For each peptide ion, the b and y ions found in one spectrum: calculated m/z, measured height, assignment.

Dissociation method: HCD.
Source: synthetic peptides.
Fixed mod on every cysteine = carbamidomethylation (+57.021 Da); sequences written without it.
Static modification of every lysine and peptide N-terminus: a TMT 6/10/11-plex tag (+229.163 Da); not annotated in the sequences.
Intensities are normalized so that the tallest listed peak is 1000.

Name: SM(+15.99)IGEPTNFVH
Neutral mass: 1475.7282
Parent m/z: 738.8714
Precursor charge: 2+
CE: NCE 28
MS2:
156.08 1000 "y1", 255.15 220 "y2"
317.20 20 "b1", 402.21 60 "y3"
464.24 40 "b2", 516.26 40 "y4"
577.32 90 "b3", 634.34 40 "b4"
714.36 150 "y6", 763.39 810 "b5"
900.42 30 "y8", 961.49 110 "b7"
1013.51 20 "y9", 1075.53 330 "b8"
1222.60 400 "b9", 1321.67 540 "b10"
//

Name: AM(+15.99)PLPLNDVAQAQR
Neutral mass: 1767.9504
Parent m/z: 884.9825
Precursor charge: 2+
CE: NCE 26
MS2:
175.12 280 "y1", 301.21 520 "b1"
303.18 50 "y2", 374.21 80 "y3"
448.24 900 "b2", 502.27 50 "y4"
545.30 40 "b3", 556.30 100 "y10++"
573.31 100 "y5", 658.38 580 "b4"
661.36 30 "y12++", 672.38 1000 "y6"
734.88 120 "y13++", 787.41 70 "y7"
868.52 70 "b6", 901.45 90 "y8"
982.56 50 "b7", 1014.53 30 "y9"
1097.59 450 "b8", 1111.59 780 "y10"
1196.65 80 "b9", 1224.67 60 "y11"
1267.69 70 "b10", 1321.72 930 "y12"
1395.75 60 "b11", 1466.79 40 "b12"
1468.76 130 "y13", 1594.85 70 "b13"
//

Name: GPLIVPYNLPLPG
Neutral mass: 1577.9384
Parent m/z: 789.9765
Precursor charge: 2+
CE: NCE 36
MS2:
173.09 830 "y2", 286.18 20 "y3"
287.19 20 "b1", 383.23 30 "y4"
497.33 100 "b3", 610.41 500 "b4"
709.48 1000 "b5", 969.60 60 "b7"
1082.62 10 "y10", 1083.64 230 "b8"
1196.72 140 "b9", 1406.86 20 "b11"
//

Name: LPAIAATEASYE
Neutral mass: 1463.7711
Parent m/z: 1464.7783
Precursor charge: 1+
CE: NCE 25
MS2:
343.25 640 "b1", 440.31 40 "b2"
511.34 270 "b3", 624.43 790 "b4"
695.47 760 "b5", 699.28 30 "y6"
766.50 780 "b6", 770.32 20 "y7"
841.36 30 "y8", 867.55 510 "b7"
954.44 20 "y9", 996.59 850 "b8"
1067.63 1000 "b9", 1122.53 710 "y11"
1154.66 730 "b10", 1317.73 270 "b11"
//

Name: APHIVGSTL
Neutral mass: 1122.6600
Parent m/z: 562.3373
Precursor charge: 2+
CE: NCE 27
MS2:
233.15 190 "y2", 301.21 110 "b1"
320.18 40 "y3", 324.71 1000 "b4++"
374.24 920 "b5++", 377.20 50 "y4"
402.75 710 "b6++", 446.27 580 "b7++"
476.27 260 "y5", 496.79 400 "b8++"
535.32 530 "b3", 589.36 60 "y6"
648.40 530 "b4", 747.47 320 "b5"
804.49 90 "b6", 891.52 60 "b7"
//

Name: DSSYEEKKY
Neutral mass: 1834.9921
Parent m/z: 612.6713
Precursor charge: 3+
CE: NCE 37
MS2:
182.08 80 "y1", 345.20 650 "b1"
432.23 210 "b2", 448.80 280 "y3++"
513.32 510 "y4++", 519.26 280 "b3"
539.34 320 "y2", 577.84 150 "y5++"
649.34 250 "b7++", 659.38 130 "y6++"
682.32 230 "b4", 702.89 230 "y7++"
746.41 1000 "y8++", 811.37 470 "b5"
940.41 490 "b6", 1025.64 80 "y4"
1154.68 70 "y5"
//

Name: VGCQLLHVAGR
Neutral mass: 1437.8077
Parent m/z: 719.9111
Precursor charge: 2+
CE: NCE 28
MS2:
175.12 560 "y1", 232.14 120 "y2"
303.18 210 "y3", 329.24 540 "b1"
386.26 130 "b2", 402.25 190 "y4"
519.29 770 "b7++", 539.30 310 "y5"
546.29 150 "b3", 568.83 180 "b8++"
604.34 120 "b9++", 632.86 60 "b10++"
652.39 170 "y6", 674.35 530 "b4"
765.47 160 "y7", 787.43 710 "b5"
893.53 180 "y8", 900.52 1000 "b6"
1037.58 230 "b7", 1053.56 80 "y9"
1110.58 730 "y10", 1136.64 80 "b8"
//

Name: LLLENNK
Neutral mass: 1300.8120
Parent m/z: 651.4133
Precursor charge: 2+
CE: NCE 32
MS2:
343.25 1000 "b1", 376.28 290 "y1"
456.34 820 "b2", 490.32 210 "y2"
569.42 490 "b3", 604.36 570 "y3"
698.46 450 "b4", 733.40 700 "y4"
812.51 150 "b5", 846.49 850 "y5"
926.55 160 "b6", 959.57 910 "y6"
//

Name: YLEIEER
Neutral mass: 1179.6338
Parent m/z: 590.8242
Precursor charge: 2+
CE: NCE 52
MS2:
175.12 1000 "y1", 304.16 520 "y2"
393.23 730 "b1", 433.20 40 "y3"
506.32 340 "b2", 546.29 60 "y4"
635.36 340 "b3", 675.33 10 "y5"
748.44 10 "b4", 788.41 20 "y6"
//

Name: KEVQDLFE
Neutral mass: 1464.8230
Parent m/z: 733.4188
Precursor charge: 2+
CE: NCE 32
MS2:
148.06 10 "y1", 295.13 70 "y2"
472.30 70 "b4++", 529.82 1000 "b5++"
586.36 520 "b6++", 659.89 310 "b7++"
716.47 20 "b2", 815.54 20 "b3"
943.60 10 "b4", 1058.62 30 "b5"
1171.71 20 "b6"
//

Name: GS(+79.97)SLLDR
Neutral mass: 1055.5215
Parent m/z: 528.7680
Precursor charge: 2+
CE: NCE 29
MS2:
175.12 1000 "y1", 287.19 50 "b1"
290.15 160 "y2", 403.23 180 "y3"
454.19 150 "b2", 516.31 60 "y4"
541.22 40 "b3", 603.35 270 "y5"
654.31 140 "b4", 767.39 100 "b5"
770.34 10 "y6", 882.42 250 "b6"
//